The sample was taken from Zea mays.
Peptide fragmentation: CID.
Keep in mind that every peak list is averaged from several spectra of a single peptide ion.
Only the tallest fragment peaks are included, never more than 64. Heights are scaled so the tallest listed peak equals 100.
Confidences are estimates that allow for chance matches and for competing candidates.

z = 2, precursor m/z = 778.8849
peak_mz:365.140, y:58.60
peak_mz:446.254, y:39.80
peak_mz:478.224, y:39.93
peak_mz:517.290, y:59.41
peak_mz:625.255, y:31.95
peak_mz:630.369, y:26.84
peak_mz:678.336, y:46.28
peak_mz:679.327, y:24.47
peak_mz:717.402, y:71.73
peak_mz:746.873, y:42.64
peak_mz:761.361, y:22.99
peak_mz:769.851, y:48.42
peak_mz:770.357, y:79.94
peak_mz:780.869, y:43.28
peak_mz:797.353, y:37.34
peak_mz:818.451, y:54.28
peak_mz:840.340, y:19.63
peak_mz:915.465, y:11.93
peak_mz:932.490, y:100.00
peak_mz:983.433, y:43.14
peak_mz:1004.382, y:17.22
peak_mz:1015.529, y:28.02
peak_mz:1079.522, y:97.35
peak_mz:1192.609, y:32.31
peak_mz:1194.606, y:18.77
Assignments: [(446.254, "y4"), (517.290, "y5"), (630.369, "y6"), (717.402, "y7"), (818.451, "y8"), (932.490, "y9"), (1079.522, "y10"), (1192.609, "y11"), (678.336, "y12++"), (365.140, "b3"), (478.224, "b4"), (625.255, "b5"), (840.340, "b7"), (915.465, "y9-NH3"), (1015.529, "y10-CH4SO"), (746.873, "parent-CH4SO++"), (770.357, "parent-NH3++")]
Shortlist:
1) SNYLM(ox)NTSIAGLEK [0.99]
Formula: C66H109N17O24S | Share of listed intensity explained: 77% | Cleavages seen: 9 of 13